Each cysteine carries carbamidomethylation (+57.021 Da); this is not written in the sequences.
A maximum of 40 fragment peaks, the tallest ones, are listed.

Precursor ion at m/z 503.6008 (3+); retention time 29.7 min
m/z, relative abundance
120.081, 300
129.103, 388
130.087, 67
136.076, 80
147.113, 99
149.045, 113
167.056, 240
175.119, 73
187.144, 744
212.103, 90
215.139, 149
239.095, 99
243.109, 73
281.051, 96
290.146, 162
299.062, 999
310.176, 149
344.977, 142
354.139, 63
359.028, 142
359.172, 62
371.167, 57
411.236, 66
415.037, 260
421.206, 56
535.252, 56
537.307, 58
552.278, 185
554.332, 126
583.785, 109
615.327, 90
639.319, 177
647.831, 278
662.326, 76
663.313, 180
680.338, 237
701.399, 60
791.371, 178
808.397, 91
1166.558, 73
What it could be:
1) TLKPNFQQNQYK - 0.99
Modifications: none
Formula: C68H105N19O20
Theoretical neutral mass: 1507.7783 Da
Error: +1.5 ppm
Share of listed intensity explained: 61%
Backbone bonds with an ion: 9 of 11
Protein: Spermatogenesis-associated protein 22 (SPATA22, Q8NHS9)
Location: 199-210
Precursor neutral mass: 1507.781 Da
Order not fixed by the main ion series: T1-L2, N9-Q10
Peak assignments: {"120.081": "F immonium", "129.103": "y1-H2O", "130.087": "y1-NH3", "136.076": "Y immonium", "147.113": "y1", "187.144": "a2", "212.103": "int PN", "215.139": "b2", "243.109": "int QN", "310.176": "y2", "359.172": "int PNF", "371.167": "int QQN", "421.206": "y3-NH3", "535.252": "y8++", "537.307": "b5-NH3", "552.278": "y4", "554.332": "b5", "583.785": "y9++", "639.319": "y10-NH3++", "647.831": "y10++", "663.313": "y5-NH3", "680.338": "y5", "701.399": "b6", "791.371": "y6-NH3", "808.397": "y6", "1166.558": "y9"}

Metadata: The sample under study is from Homo sapiens. Fragmentation method: HCD.